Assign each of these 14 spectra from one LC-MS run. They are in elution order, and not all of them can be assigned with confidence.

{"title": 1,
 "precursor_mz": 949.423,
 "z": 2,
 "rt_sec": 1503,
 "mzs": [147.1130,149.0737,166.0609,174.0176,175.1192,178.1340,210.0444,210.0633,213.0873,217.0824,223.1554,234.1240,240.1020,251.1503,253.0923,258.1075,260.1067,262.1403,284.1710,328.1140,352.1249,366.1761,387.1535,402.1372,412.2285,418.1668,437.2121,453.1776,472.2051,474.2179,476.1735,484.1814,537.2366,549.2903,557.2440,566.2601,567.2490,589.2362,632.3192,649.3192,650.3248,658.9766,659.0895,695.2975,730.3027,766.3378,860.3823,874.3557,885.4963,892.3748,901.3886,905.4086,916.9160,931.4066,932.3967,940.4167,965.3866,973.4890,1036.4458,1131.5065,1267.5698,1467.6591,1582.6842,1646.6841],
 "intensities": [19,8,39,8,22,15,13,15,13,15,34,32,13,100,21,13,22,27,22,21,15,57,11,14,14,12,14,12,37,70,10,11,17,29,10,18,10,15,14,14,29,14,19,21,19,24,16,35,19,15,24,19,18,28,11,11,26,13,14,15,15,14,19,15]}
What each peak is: 147.11 (y(1)), 223.16 (a(2)), 251.15 (b(2)), 284.17 (y(2)), 366.18 (b(3)), 412.23 (y(4)), 437.21 (b(4)), 549.29 (y(5)), 557.24 (y(10)-H2O^2), 566.26 (b(5)), 695.30 (b(6)), 766.34 (b(7)), 892.37 (y(16)^2), 916.92 (prec-CH4SO^2), 940.42 (prec-NH3^2), 1131.51 (y(10)), 1467.66 (y(14)-CH4SO), 1582.68 (y(15)-CH4SO), 1646.68 (y(15))
Potential peptides: {"LHDAEEAASNYM[Oxidation]HGAHK via the M+1 peak": "99%"}
PTMs: oxidation on M12; Order not shown by the fragments: A8-M12, G14-A15

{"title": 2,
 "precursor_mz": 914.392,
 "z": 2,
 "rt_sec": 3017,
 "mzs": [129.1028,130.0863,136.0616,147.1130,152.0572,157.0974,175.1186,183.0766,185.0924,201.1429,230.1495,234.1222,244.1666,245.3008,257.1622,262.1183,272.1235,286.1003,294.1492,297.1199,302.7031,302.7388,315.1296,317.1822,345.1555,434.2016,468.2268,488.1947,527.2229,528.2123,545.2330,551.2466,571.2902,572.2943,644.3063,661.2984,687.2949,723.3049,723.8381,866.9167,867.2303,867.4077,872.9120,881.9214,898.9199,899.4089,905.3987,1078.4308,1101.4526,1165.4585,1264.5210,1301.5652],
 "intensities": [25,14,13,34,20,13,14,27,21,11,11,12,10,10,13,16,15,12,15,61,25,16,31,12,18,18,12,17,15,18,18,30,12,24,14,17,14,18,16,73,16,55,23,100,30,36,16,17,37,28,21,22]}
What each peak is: 129.10 (y(1)-H2O), 130.09 (y(1)-NH3), 147.11 (y(1)), 183.08 (b(2)-H2O), 257.16 (y(2)-H2O), 297.12 (b(3)-H2O), 315.13 (b(3)), 434.20 (int. ANFT), 545.23 (b(5)-H2O), 551.25 (y(4)), 644.31 (b(6)-H2O), 723.30 (y(6)), 1078.43 (y(9)), 1165.46 (y(10)), 1264.52 (y(11))
Potential peptides: {"EANFTVSSMHGDM[Oxidation]EQK via the M+1 peak": "90%"}
PTMs: oxidation on M13; Order not shown by the fragments: E1-N3, F4-T5, S8-H10, G11-D12, M13-Q15

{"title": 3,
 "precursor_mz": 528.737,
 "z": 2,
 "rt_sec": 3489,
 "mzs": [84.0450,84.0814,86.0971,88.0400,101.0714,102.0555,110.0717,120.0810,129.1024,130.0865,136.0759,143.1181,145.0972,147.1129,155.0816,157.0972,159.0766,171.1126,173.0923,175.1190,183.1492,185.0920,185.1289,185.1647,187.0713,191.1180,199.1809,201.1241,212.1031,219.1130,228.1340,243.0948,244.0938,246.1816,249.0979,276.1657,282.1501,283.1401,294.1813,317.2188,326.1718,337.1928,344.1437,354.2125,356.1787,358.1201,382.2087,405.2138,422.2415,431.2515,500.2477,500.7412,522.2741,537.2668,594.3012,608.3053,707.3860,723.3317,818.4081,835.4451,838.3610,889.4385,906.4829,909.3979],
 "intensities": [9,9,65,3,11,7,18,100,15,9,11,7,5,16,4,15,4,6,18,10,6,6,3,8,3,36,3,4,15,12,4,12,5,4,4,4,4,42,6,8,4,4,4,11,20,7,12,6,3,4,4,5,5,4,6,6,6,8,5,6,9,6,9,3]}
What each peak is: 84.05 (imm Q-NH3), 84.08 (imm K-NH3), 88.04 (imm D), 101.07 (imm Q), 120.08 (imm F), 129.10 (y(1)-H2O), 130.09 (y(1)-NH3), 147.11 (y(1)), 191.12 (a(2)), 219.11 (b(2)), 294.18 (y(2)), 405.21 (y(3)-NH3), 422.24 (y(3)), 537.27 (y(4)), 608.31 (y(5)), 723.33 (y(6)), 838.36 (y(7)), 909.40 (y(8))
Potential peptides: {"FADN[Deamidated]ADQFK": "99%"}
PTMs: deamidation on N4; Order not shown by the fragments: none

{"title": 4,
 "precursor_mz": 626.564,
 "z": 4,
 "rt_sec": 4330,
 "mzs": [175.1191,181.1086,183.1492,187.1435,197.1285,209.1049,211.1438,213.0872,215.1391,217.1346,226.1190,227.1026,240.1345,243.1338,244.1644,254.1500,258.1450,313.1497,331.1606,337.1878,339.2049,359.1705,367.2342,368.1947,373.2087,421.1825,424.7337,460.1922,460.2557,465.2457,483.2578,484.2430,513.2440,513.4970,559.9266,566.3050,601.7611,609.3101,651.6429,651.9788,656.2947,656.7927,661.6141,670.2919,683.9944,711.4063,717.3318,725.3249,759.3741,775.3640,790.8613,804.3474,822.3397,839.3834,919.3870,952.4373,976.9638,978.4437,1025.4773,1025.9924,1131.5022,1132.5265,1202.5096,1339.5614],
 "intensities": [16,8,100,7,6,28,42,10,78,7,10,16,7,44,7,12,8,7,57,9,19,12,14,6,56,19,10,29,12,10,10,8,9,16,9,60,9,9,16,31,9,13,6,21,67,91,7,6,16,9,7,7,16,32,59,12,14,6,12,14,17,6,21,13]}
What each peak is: 215.14 (a(2)), 240.13 (int. PAA), 243.13 (b(2)), 258.15 (y(2)-H2O), 337.19 (int. PPAA), 339.20 (int. PIQ), 368.19 (int. PAAQ), 373.21 (y(3)), 421.18 (int. PDAH), 424.73 (y(7)^2), 460.26 (y(8)^2), 465.25 (int. PPAAQ), 483.26 (y(4)-H2O), 484.24 (y(4)-NH3), 651.64 (y(18)^3), 651.98 (y(18)^3 13C), 683.99 (y(19)^3), 711.41 (y(6)), 976.96 (y(18)^2), 1025.48 (y(19)^2)
Potential peptides: {"IEPLPPAAQHDSDPDAHPIQPEK via the M+1 peak": "90%"}
PTMs: none; Order not shown by the fragments: I1-E2, P3-L4, P6-D15, P18-Q20, P21-K23

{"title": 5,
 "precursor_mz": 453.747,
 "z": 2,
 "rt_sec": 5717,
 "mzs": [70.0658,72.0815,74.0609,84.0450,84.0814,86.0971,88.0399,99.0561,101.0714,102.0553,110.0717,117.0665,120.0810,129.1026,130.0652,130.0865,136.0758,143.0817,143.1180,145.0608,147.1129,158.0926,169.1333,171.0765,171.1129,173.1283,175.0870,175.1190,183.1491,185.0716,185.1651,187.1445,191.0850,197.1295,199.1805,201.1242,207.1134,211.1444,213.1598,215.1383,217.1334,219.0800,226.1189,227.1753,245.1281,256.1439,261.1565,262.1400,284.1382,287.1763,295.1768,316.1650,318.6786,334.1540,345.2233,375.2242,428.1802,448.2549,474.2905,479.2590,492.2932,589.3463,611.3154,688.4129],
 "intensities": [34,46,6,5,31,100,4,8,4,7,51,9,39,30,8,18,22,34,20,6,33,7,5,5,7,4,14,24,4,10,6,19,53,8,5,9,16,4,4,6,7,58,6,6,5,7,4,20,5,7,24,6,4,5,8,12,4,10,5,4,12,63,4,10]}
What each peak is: 70.07 (imm P), 72.08 (imm V), 120.08 (imm F), 158.09 (y(1)-NH3), 175.12 (y(1)), 191.09 (a(2)), 219.08 (b(2)), 295.18 (y(5)^2), 316.17 (int. PFA), 345.22 (y(3)), 492.29 (y(4)), 589.35 (y(5)), 688.41 (y(6))
Potential peptides: {"SMVPFAVR": "99%"}
PTMs: none; Order not shown by the fragments: S1-M2, A6-V7

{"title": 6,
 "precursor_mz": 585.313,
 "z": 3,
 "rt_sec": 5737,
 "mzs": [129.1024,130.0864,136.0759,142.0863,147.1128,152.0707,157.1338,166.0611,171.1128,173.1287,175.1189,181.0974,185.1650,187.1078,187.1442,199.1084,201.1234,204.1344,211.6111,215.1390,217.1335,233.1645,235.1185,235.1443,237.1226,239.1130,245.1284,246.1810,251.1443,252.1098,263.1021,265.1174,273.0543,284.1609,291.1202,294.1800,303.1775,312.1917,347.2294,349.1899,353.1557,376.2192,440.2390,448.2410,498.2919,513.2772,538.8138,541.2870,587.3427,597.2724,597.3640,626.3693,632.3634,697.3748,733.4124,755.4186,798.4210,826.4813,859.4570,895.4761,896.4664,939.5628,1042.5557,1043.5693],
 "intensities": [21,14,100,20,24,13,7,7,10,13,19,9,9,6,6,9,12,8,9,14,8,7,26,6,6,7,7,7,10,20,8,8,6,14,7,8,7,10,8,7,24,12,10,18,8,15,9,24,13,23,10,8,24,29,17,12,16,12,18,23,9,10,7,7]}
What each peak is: 175.12 (y(1)), 284.16 (b(2)), 294.18 (int. PTL-H2O), 303.18 (y(2)), 312.19 (int. PTL), 349.19 (y(6)^2), 440.24 (y(3)), 448.24 (y(8)^2), 498.29 (b(4)), 541.29 (y(4)), 597.36 (b(5)), 697.37 (y(6)), 798.42 (y(7)), 859.46 (b(7)), 895.48 (y(8))
Potential peptides: {"K[Carboxymethyl]PTLVFDPTGVTHQR": "70%"}

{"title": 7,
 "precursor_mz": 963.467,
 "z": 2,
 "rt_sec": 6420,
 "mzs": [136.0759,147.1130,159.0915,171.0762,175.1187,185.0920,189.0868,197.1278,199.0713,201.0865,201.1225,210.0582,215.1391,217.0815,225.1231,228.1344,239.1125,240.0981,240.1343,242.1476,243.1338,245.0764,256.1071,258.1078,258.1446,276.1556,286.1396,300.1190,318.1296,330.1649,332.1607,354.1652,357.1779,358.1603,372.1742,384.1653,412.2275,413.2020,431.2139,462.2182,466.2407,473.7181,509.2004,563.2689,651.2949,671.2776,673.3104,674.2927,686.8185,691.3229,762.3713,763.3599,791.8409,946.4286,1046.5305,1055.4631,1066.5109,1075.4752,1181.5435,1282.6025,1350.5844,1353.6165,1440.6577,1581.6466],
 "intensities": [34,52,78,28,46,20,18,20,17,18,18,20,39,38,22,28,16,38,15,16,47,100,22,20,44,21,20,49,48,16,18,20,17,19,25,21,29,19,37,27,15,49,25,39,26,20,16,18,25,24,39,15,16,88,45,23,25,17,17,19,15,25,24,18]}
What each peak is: 175.12 (y(1)), 215.14 (a(2)), 225.12 (b(2)-H2O), 243.13 (b(2)), 354.17 (b(3)-H2O), 372.17 (b(3)), 466.24 (y(4)), 1066.51 (y(10)), 1181.54 (y(11)), 1282.60 (y(12)), 1353.62 (y(13)), 1440.66 (y(14))
Potential peptides: {"ELELSATDANNTTVGSFR via the M+1 peak": "99%"}
PTMs: none; Order not shown by the fragments: E1-L2, A9-V14, G15-F17

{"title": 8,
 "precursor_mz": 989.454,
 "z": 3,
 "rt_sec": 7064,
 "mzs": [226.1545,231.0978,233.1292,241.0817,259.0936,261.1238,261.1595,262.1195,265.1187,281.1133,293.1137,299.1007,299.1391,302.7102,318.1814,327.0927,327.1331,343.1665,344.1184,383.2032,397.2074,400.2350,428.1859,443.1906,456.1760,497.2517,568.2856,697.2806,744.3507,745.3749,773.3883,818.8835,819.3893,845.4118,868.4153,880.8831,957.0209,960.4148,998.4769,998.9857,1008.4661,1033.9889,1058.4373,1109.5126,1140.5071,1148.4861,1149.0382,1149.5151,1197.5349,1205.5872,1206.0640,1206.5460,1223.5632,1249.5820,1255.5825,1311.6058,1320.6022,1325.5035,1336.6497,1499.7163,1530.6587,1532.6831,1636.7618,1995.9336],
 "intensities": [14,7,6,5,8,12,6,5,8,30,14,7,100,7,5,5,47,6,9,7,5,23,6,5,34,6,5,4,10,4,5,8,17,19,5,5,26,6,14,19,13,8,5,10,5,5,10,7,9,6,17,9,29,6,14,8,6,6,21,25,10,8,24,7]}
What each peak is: 233.13 (int. PY-CO), 261.12 (int. PY), 265.12 (int. TY), 293.11 (int. YE), 299.14 (a(2)), 327.13 (b(2)), 383.20 (y(3)-NH3), 400.24 (y(3)), 428.19 (a(3)), 456.18 (b(3)), 497.25 (int. PYVH), 744.35 (y(6)), 818.88 (y(13)^2), 819.39 (y(13)^2 13C), 845.41 (y(7)), 868.42 (y(14)^2), 998.48 (y(16)^2), 998.99 (y(16)^2 13C), 1008.47 (y(8)), 1033.99 (y(17)^2), 1109.51 (y(9)), 1140.51 (y(19)-NH3^2), 1149.04 (y(19)^2), 1197.53 (y(20)-NH3^2), 1206.06 (y(20)^2), 1206.55 (y(10)-NH3), 1223.56 (y(10)), 1255.58 (y(21)^2), 1311.61 (y(22)-NH3^2), 1336.65 (y(11)), 1499.72 (y(12)), 1636.76 (y(13)), 1995.93 (y(16))
Potential peptides: {"YYEVNN[Deamidated]DAPYVHYINTYTTNEPQR via the M+1 peak": "60%", "YYEVN[Deamidated]NDAPYVHYINTYTTNEPQR via the M+1 peak": "25%", "YYEVNNDAPYVHYINTYTTNEPQR via the M+2 peak": "10%"}
Either deamidation, or the instrument picked a heavier isotope.

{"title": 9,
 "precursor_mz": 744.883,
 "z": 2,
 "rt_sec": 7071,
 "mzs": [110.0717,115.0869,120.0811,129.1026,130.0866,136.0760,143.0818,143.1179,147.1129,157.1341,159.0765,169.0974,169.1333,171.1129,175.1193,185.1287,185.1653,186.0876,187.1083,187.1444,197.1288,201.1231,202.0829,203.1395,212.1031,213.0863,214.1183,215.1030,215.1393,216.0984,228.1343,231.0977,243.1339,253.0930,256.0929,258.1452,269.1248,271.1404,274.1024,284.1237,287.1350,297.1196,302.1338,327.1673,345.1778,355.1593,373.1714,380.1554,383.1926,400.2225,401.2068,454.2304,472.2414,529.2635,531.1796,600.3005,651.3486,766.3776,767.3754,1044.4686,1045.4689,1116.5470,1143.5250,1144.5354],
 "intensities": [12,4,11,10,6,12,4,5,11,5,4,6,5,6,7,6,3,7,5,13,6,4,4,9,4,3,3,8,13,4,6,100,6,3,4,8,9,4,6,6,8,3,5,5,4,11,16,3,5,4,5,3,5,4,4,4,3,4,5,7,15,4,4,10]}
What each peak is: 185.13 (y(2)-H2O), 187.11 (a(2)), 203.14 (y(2)), 215.10 (b(2)), 284.12 (b(3)-H2O), 302.13 (b(3)), 345.18 (a(4)), 355.16 (b(4)-H2O), 373.17 (b(4)), 454.23 (b(5)-H2O), 472.24 (b(5)), 600.30 (b(6))
Potential peptides: {"VDSAVQSALEGQTLA": "90%"}
PTMs: none; Order not shown by the fragments: V1-D2, S7-T13, L14-A15

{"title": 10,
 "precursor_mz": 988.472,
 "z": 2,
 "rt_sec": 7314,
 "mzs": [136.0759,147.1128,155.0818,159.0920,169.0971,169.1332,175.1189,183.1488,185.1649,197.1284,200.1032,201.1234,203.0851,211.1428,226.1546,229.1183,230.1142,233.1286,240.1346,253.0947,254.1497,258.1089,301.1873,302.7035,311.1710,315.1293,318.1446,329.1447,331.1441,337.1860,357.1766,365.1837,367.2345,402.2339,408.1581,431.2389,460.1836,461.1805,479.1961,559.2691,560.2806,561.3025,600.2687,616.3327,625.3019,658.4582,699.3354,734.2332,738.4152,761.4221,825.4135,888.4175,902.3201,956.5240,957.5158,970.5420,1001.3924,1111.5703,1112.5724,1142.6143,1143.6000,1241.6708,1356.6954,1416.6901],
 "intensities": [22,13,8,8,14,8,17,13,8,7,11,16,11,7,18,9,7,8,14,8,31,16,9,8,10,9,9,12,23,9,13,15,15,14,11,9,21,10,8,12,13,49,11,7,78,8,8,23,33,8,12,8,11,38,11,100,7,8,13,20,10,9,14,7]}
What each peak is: 136.08 (imm Y), 147.11 (y(1)), 201.12 (y(2)-NH3), 203.09 (b(2)), 301.19 (y(3)-CH4SO), 329.14 (int. AQE), 331.14 (b(3)), 357.18 (int. QEV), 365.18 (y(3)), 408.16 (int. PYM[Oxidation]), 460.18 (b(4)), 479.20 (int. PYM[Oxidation]A), 561.30 (y(5)-CH4SO), 625.30 (y(5)), 761.42 (y(7)-CH4SO), 825.41 (y(7)), 1416.69 (y(12))
Potential peptides: {"MAQEVYN[Deamidated]EAISIPYM[Oxidation]AK via the M+1 peak": "45%", "MAQEVYNEAISIPYM[Oxidation]AK via the M+2 peak": "15%"}
Either deamidation, or the instrument picked a heavier isotope.

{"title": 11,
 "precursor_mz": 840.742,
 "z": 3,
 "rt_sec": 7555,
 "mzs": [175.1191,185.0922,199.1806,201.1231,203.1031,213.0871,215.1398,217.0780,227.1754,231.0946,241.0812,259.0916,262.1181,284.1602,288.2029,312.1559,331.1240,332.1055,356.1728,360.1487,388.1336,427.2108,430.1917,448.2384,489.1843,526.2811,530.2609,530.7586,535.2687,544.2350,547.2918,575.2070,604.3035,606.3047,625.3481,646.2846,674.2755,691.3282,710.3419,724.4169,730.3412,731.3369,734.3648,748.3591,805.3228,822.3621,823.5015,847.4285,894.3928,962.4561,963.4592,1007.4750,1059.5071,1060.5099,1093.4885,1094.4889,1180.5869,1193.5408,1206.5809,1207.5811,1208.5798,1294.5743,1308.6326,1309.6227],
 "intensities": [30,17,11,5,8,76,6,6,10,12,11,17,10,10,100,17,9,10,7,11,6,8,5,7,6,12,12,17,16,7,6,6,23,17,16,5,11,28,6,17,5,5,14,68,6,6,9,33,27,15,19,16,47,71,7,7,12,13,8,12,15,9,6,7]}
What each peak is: 175.12 (y(1)), 288.20 (y(2)), 356.17 (b(3)), 427.21 (b(4)), 448.24 (y(3)), 526.28 (b(5)), 535.27 (y(4)), 604.30 (b(12)-H2O^2), 606.30 (y(5)), 625.35 (b(6)), 724.42 (b(7)), 734.36 (y(6)), 894.39 (y(7)), 1007.48 (y(8)), 1193.54 (y(10)), 1294.57 (y(11))
Potential peptides: {"FAHAVVVVTDDATGELC[Carbamidomethyl]QASC[Carbamidomethyl]IR via the M+1 peak": "99%"}
PTMs: carbamidomethylation on C17 and carbamidomethylation on C21; Order not shown by the fragments: F1-H3, V8-A12, G14-E15

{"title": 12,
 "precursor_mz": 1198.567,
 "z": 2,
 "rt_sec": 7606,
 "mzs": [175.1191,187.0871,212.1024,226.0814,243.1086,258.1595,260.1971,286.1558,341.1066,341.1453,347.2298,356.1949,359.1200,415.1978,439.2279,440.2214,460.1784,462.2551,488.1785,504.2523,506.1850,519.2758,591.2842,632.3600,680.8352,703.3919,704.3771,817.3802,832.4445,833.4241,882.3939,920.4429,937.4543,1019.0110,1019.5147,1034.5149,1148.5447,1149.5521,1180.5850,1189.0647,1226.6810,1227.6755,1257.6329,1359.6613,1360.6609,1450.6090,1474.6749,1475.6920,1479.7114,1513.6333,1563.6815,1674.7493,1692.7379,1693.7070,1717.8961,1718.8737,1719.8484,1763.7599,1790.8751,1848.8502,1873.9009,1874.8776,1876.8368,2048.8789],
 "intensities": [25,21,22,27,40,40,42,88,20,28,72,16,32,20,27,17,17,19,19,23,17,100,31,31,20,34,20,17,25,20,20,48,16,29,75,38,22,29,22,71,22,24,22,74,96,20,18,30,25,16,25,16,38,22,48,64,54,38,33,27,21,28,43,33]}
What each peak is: 226.08 (b(2)-H2O), 260.20 (y(2)), 341.11 (b(3)-H2O), 347.23 (y(3)), 359.12 (b(3)), 462.26 (y(4)), 488.18 (b(4)-H2O), 506.19 (b(4)), 519.28 (y(5)), 632.36 (y(6)), 703.39 (y(7)), 832.44 (y(8)), 882.39 (b(15)^2), 1019.01 (y(18)^2), 1019.51 (y(18)^2 13C), 1189.06 (prec-H2O^2), 1450.61 (b(12)), 1563.68 (b(13)), 1674.75 (b(14)-H2O), 1692.74 (b(14)), 1763.76 (b(15)), 1790.88 (y(16)), 1848.85 (a(16)), 1876.84 (b(16)), 2048.88 (b(18))
Potential peptides: {"ENDFVSSEQREEIEAIGDSIK via the M+1 peak": "99%"}
PTMs: none; Order not shown by the fragments: E1-D3, S6-E12, I20-K21

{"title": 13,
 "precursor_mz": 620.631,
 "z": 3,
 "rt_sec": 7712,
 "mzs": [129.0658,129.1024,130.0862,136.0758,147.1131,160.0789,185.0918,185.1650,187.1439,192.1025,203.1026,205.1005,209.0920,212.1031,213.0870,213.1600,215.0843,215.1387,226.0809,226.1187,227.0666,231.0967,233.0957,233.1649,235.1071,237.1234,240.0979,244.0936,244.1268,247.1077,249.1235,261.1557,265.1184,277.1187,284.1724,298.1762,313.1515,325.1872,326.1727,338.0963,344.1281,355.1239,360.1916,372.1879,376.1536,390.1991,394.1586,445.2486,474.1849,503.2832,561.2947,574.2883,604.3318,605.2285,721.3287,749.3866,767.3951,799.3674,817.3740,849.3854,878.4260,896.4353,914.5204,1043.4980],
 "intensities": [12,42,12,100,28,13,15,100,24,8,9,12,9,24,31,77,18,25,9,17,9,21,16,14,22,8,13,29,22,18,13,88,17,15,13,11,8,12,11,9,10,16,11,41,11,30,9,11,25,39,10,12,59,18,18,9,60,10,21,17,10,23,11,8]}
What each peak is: 129.10 (y(1)-H2O), 130.09 (y(1)-NH3), 136.08 (imm Y), 147.11 (y(1)), 185.17 (a(2)), 187.14 (int. TL-CO), 203.10 (int. TE-CO), 205.10 (int. MT-CO), 213.09 (int. TE-H2O), 213.16 (b(2)), 215.08 (int. MT-H2O), 215.14 (int. TL), 231.10 (int. TE), 233.10 (int. MT), 237.12 (int. YT-CO), 244.09 (int. QD), 244.13 (y(2)-NH3), 247.11 (int. YT-H2O), 249.12 (int. FE-CO), 261.16 (y(2)), 265.12 (int. YT), 277.12 (int. FE), 372.19 (y(3)-H2O), 376.15 (int. EYT-H2O), 390.20 (y(3)), 394.16 (int. EYT), 445.25 (b(4)), 474.18 (int. TEQD), 503.28 (y(4)), 574.29 (b(5)), 604.33 (y(5)), 749.39 (y(6)-H2O), 767.40 (y(6)), 799.37 (b(7)-H2O), 817.37 (b(7)), 878.43 (y(7)-H2O), 896.44 (y(7)), 1043.50 (y(8))
Potential peptides: {"VLMTEQDFEYTLENK": "99%"}
PTMs: none; Order not shown by the fragments: V1-L2, M3-T4, Q6-D7

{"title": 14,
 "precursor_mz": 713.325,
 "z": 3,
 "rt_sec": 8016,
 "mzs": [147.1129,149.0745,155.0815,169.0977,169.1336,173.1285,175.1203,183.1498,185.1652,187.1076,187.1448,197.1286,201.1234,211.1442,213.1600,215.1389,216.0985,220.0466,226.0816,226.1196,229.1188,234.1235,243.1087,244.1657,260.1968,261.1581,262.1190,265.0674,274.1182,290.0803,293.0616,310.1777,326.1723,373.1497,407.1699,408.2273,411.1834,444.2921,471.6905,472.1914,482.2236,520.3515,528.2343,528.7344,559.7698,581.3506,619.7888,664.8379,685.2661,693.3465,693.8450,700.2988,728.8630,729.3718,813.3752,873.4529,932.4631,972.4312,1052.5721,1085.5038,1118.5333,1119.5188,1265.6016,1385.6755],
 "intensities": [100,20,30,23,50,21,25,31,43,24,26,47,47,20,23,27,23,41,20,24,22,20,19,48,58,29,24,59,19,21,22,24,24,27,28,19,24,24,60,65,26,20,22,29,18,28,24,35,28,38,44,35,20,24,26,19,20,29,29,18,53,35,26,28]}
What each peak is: 147.11 (y(1)), 187.14 (y(3)^2), 226.12 (int. AGP), 260.20 (y(2)), 520.35 (y(4)), 559.77 (y(9)^2), 664.84 (y(11)^2), 693.35 (y(12)^2), 693.85 (y(12)^2 13C), 728.86 (y(13)^2), 932.46 (y(7)), 1118.53 (y(9)), 1385.68 (y(12))
Potential peptides: {"MC[Carbamidomethyl]QN[Deamidated]FAGPLGEC[Carbamidomethyl]HDFIIK": "65%", "MC[Carbamidomethyl]Q[Deamidated]NFAGPLGEC[Carbamidomethyl]HDFIIK": "10%", "MC[Carbamidomethyl]QNFAGPLGEC[Carbamidomethyl]HDFIIK via the M+1 peak": "10%"}
Either deamidation, or the instrument picked a heavier isotope.

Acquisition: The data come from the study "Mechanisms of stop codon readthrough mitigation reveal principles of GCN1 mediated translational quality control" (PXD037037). The study's record names Caenorhabditis elegans and Homo sapiens. The protease here was trypsin. Fragment spectra were generated by HCD and measured on Q Exactive HF.